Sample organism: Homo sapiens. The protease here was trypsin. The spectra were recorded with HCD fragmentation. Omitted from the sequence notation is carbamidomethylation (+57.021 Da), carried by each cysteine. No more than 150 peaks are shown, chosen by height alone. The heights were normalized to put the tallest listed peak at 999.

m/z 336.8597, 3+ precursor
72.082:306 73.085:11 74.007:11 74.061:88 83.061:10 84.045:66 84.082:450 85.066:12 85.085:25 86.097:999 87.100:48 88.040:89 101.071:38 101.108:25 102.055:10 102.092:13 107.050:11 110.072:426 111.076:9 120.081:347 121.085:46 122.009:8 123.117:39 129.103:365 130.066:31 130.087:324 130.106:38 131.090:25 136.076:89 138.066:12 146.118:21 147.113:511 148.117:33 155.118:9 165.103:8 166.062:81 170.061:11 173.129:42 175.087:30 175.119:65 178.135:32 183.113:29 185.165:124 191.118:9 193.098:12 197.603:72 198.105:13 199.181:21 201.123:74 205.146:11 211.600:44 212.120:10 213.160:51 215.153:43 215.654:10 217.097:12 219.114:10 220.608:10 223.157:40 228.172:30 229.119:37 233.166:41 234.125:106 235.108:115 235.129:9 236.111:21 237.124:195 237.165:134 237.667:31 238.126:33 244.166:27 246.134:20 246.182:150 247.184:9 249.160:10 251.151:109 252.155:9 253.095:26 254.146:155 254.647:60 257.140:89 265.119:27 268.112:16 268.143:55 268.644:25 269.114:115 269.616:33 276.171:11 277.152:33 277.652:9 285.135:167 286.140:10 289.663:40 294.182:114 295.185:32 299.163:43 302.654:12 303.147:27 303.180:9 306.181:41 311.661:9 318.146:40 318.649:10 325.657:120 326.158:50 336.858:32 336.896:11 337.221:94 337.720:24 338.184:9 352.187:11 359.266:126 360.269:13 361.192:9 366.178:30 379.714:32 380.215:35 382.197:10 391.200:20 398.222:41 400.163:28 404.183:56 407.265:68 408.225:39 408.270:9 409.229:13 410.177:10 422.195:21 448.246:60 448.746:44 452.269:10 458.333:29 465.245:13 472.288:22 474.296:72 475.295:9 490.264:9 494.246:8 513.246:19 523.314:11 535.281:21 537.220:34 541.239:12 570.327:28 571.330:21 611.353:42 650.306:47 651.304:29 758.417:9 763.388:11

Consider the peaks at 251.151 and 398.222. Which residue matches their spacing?
The peaks are 147.071 apart, matching phenylalanine (F) with residue mass 147.068.

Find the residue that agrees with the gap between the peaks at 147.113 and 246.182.
For a gap of 99.069, the match is valine (V), with residue mass 99.068.

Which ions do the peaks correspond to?
mz,ion
86.097,Imm-L/I
147.113,y1
84.082,Imm-K-NH3
110.072,Imm-H
129.103,y1-H2O
120.081,Imm-F
130.087,y1-NH3
72.082,Imm-V
285.135,int HF
246.182,y2
359.266,y3
185.165,int LV-CO
325.657,b5++
251.151,b2
257.140,int HF-CO
74.061,y1++
201.123,int N(deam)L-CO
474.296,y4
448.246,y7++
268.143,b4++
213.160,int LV
326.158,b5++ iso1
87.100,Imm-L/I iso1
650.306,b5
121.085,Imm-F iso1
448.746,y7++ iso1
299.163,y7+++
611.353,y5
306.181,y5++
398.222,b3
223.157,a2
130.106,y1-H2O iso1
229.119,int N(deam)L
537.220,int HFHN(deam)
148.117,y1 iso1
379.714,y6++
336.858,precursor+++
228.172,y2-H2O
366.178,int HN(deam)L
651.304,b5 iso1
400.163,int FHN(deam)
253.095,int HN(deam)
85.085,Imm-K-NH3 iso1
101.108,Imm-K
268.644,b4++ iso1
131.090,y1-NH3 iso1
535.281,b4
422.195,int HFH
513.246,int FHN(deam)L
360.269,y3 iso1
465.245,int HN(deam)LV
763.388,b6
73.085,Imm-V iso1
382.197,b6++
286.140,int HF iso1
247.184,y2 iso1
252.155,b2 iso1
111.076,Imm-H iso1
758.417,y6

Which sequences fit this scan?
LHFHN(deam)LVK - 99%